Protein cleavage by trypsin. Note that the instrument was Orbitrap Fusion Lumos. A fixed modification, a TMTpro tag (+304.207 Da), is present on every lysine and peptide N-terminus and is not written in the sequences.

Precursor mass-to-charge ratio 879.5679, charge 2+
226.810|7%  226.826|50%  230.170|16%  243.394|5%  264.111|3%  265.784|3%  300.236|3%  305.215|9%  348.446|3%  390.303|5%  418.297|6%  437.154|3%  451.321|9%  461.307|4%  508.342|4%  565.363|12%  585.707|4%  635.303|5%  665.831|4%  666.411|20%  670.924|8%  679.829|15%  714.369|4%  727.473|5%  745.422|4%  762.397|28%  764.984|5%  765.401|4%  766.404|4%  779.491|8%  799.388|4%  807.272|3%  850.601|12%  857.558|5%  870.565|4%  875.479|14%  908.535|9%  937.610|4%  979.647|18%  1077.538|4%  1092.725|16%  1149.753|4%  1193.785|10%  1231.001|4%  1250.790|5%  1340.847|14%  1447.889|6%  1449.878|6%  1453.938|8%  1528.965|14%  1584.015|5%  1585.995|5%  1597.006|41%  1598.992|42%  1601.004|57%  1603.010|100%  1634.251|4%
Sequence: LKEITGGK 99%
Chemical formula: C61[13C]21H143N13[15N]6O21 | Theoretical neutral mass: 1757.1233 Da | Share of listed intensity explained: 25% | Cleavages seen: 7 of 7 | Precursor neutral mass: 1757.121 Da | Order taken from the database: none
Identified fragments: whole tag = 305.215; a1 = 390.303; b1 = 418.297; y1 = 451.321; y2 = 508.342; y3 = 565.363; y4 = 666.411; y7^2 = 670.924; y5 = 779.491; b2 = 850.601; parent-H2O^2 = 870.565; y6 = 908.535; b3 = 979.647; b4 = 1092.725; b5 = 1193.785; b6 = 1250.790; y7 = 1340.847